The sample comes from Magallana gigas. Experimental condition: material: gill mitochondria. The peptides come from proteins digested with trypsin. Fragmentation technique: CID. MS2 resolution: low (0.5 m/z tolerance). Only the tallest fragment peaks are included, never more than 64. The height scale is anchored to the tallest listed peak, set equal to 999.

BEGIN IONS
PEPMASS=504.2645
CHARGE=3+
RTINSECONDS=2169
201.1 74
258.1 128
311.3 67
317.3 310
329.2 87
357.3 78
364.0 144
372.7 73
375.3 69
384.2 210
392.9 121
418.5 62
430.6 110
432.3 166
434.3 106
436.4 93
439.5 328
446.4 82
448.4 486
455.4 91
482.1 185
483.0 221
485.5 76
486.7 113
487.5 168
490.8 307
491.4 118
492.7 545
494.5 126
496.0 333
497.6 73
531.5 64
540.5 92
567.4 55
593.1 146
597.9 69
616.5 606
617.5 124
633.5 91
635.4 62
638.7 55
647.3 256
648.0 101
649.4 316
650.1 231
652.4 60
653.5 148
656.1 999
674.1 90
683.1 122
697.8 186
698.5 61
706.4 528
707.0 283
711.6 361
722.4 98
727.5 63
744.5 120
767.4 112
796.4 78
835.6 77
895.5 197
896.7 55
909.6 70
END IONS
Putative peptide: VTGHLGSDQLADAVK - 99%
Calculated mass: 1509.7787 Da
Precursor error: -4.7 ppm
Share of listed intensity explained: 52%
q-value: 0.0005
Protein's organism: Magallana gigas
Order not shown by the fragments: H4-S7, L10-A11
Explained peaks: 317.3 [y(3)]; 432.3 [y(4)]; 616.5 [y(6)]; 744.5 [y(7)]; 372.7 [y(7)^2]; 430.6 [y(8)^2]; 656.1 [y(13)^2]; 706.4 [y(14)^2]; 201.1 [b(2)]; 258.1 [b(3)]; 652.4 [b(7)]; 767.4 [b(8)]; 384.2 [b(8)^2]; 895.5 [b(9)]; 448.4 [b(9)^2]; 540.5 [b(11)^2]; 597.9 [b(12)^2]; 633.5 [b(13)^2]; 683.1 [b(14)^2]; 727.5 [y(7)-NH3]; 364.0 [y(7)-H2O^2]; 375.3 [b(8)-H2O^2]; 439.5 [b(9)-H2O^2]; 496.0 [b(10)-H2O^2]; 531.5 [b(11)-H2O^2]; 674.1 [b(14)-H2O^2]; 617.5 [y(6) 13C]